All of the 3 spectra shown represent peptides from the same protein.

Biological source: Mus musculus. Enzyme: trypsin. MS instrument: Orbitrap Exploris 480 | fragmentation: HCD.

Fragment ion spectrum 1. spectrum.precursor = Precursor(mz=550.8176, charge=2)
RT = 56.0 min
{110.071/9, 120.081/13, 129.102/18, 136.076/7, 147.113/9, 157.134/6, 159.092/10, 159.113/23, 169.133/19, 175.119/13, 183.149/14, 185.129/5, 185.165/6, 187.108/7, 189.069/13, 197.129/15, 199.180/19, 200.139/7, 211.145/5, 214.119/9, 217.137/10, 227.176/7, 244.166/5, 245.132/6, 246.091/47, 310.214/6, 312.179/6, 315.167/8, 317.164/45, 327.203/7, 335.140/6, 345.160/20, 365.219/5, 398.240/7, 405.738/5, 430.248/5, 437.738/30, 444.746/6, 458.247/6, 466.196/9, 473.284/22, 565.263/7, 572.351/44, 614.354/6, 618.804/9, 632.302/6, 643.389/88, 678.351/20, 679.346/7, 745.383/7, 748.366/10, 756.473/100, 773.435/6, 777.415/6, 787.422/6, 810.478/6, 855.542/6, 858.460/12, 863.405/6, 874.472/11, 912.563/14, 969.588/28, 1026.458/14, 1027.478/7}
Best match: MGGVLAVANIR (0.99)
Fragment matches: y1 = 175.12 | y4 = 473.28 | y5 = 572.35 | y6 = 643.39 | y7 = 756.47 | y8 = 855.54 | y9 = 912.56 | y10 = 969.59 | b2 = 189.07 | b3 = 246.09 | b4 = 345.16 | b5 = 458.25 | a4 = 317.16 | a5 = 430.25 | int. LA-28 = 157.13 | int. LA = 185.13 | int. GGV = 214.12 | int. GGVL = 327.20 | int. VANI = 398.24

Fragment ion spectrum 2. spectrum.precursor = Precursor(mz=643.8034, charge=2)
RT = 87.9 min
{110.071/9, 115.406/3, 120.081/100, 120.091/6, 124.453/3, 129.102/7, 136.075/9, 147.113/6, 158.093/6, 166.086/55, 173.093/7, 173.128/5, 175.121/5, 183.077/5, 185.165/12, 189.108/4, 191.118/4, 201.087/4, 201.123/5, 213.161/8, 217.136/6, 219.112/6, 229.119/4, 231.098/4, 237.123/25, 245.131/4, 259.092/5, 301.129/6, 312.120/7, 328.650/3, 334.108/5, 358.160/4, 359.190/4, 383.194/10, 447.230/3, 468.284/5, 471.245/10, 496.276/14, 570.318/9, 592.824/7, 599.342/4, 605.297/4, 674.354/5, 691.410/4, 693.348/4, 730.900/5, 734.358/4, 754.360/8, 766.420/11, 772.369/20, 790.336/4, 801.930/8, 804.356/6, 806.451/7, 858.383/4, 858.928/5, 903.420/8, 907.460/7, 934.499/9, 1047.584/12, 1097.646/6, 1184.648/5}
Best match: VIEEVSDMFAF (0.99)
Fragment matches: y1 = 166.09 | y2 = 237.12 | b2 = 213.16 | b4 = 471.25 | b5 = 570.32 | b7 = 772.37 | b8 = 903.42 | y2-18 = 219.11 | b7-18 = 754.36 | a2 = 185.17 | int. EV-28 = 201.12 | int. EV = 229.12 | int. EE-28 = 231.10 | int. EE = 259.09 | int. SDM = 334.11 | int. EEV = 358.16 | immonium F = 120.08

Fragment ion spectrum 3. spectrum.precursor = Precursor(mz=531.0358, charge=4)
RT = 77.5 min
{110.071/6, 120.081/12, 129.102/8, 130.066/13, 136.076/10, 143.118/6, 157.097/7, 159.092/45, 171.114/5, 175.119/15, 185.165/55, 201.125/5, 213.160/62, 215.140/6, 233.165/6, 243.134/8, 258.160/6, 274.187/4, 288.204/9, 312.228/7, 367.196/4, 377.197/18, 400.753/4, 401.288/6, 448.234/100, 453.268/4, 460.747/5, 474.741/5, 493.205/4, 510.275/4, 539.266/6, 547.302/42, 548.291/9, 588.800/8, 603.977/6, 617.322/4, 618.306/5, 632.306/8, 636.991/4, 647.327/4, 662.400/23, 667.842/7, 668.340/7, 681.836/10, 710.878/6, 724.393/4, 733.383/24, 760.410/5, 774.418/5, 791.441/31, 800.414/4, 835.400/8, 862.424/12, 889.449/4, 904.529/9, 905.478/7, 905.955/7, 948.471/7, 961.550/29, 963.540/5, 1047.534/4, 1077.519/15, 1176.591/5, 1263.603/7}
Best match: VLVPEHEKDVLEWVACVR (0.99)
Fragment matches: y1 = 175.12 | y2 = 274.19 | y3 = 377.20 | y4 = 448.23 | y5 = 547.30 | y6 = 733.38 | y6^2+ = 367.20 | y7 = 862.42 | y15^3+ = 603.98 | y16^3+ = 636.99 | b2 = 213.16 | b3 = 312.23 | a2 = 185.17 | int. VA-28 = 143.12 | int. VA = 171.11 | int. LE-28 = 215.14 | int. LE = 243.13 | int. PEHE = 493.21 | immonium H = 110.07 | immonium W = 159.09

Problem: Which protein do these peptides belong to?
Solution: Prolyl endopeptidase (Prep, Q9QUR6).

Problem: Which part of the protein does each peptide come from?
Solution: VLVPEHEKDVLEWVACVR (328-345), MGGVLAVANIR (495-505), VIEEVSDMFAF (689-699).

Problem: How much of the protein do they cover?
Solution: 40 of 710 residues; coverage 6%.